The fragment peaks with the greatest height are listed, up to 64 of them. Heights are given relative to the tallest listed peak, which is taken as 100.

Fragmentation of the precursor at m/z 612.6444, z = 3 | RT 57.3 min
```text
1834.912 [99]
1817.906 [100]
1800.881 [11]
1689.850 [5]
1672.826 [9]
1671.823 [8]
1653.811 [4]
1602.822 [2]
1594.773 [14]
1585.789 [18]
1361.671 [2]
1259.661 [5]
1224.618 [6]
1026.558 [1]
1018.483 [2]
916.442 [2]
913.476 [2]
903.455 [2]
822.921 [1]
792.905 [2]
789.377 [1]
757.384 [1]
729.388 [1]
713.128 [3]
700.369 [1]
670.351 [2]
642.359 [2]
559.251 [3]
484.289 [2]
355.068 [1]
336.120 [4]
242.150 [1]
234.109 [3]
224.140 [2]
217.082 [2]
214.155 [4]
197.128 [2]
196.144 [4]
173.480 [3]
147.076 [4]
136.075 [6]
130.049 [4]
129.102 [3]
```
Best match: QIYGDIKDVRLDGESQ (90%)
Mods: none
Explained intensity: 30%
Protein's organism: Homo sapiens
Stretches of unproven order: Q1-I2, Y3-D5, I6-K7, V9-E14
Fragment matches:
  147.076 y1
  234.109 y2
  903.455 y8
  1018.483 y9
  1259.661 y11
  1594.773 y14
  242.150 b2
  1602.822 b14
  1689.850 b15
  130.049 y1-17
  217.082 y2-17
  789.377 y14-17^2
  224.140 b2-18
  559.251 b5-18
  916.442 b8-17
  642.359 b11-18^2
  700.369 b12-17^2
  1585.789 b14-17
  792.905 b14-18^2
  1671.823 b15-18
  1672.826 b15-17
  214.155 a2
  336.120 YGD internal
  484.289 DVRL internal
  136.075 Imm-Y

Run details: The sample analysed here came from Homo sapiens. Recorded for this sample: run type: fraction series; strain: SK-N-MC expressing HLA-A*02:01; material: cells; health: Ewing sarcoma; treatment: untreated; extract: HLA class I peptides (bb7.2 immunoprecipitation); fraction: 8. Take into account that no protease digestion was applied to these peptides. Source instrument: Orbitrap Fusion.